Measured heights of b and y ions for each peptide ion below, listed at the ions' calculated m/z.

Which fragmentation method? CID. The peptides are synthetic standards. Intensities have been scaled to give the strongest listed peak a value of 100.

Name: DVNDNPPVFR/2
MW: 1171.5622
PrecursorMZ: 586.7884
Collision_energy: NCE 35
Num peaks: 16
175.119 2 y1
215.103 4 b2
322.187 18 y2
329.146 4 b3
444.173 12 b4
479.741 45 y8²⁺
518.309 10 y4
529.275 2 y9²⁺
558.215 50 b5
615.361 100 y5
655.268 4 b6
729.404 23 y6
844.431 10 y7
851.389 11 b8
958.474 12 y8
998.458 5 b9

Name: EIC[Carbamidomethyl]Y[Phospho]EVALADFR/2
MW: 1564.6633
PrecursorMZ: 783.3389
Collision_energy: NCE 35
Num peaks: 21
322.187 54 y2
403.165 2 b3
437.214 42 y3
508.251 100 y4
582.260 2 y9²⁺
621.336 60 y5
646.194 3 b4
662.276 51 y10²⁺
692.373 73 y6
718.818 12 y11²⁺
775.237 23 b5
791.441 11 y7
874.305 19 b6
920.484 10 y8
945.342 26 b7
1058.426 43 b8
1129.464 24 b9
1163.513 15 y9
1244.490 7 b10
1323.544 5 y10
1391.559 4 b11

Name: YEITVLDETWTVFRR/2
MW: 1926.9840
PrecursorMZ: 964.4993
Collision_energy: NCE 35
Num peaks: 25
293.113 5 b2
406.197 5 b3
478.288 7 y3
483.269 17 y7²⁺
507.245 3 b4
547.791 38 y8²⁺
605.304 8 y9²⁺
606.313 10 b5
661.846 12 y10²⁺
678.405 5 y5
711.380 8 y11²⁺
719.397 13 b6
761.904 18 y12²⁺
818.446 100 y13²⁺
834.424 18 b7
864.484 22 y6
877.443 7 b14²⁺
882.968 15 y14²⁺
1064.515 3 b9
1094.574 55 y8
1209.601 3 y9
1322.685 18 y10
1421.754 2 y11
1522.801 2 y12
1753.880 20 b14

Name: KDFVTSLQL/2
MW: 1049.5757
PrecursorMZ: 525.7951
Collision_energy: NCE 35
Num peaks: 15
244.129 4 b2
260.160 20 y2
339.676 1 b6²⁺
373.245 11 y3
391.198 7 b3
396.219 15 b7²⁺
460.277 100 y4
490.266 58 b4
561.324 35 y5
591.314 47 b5
660.393 13 y6
678.346 23 b6
791.430 56 b7
807.461 2 y7
919.488 68 b8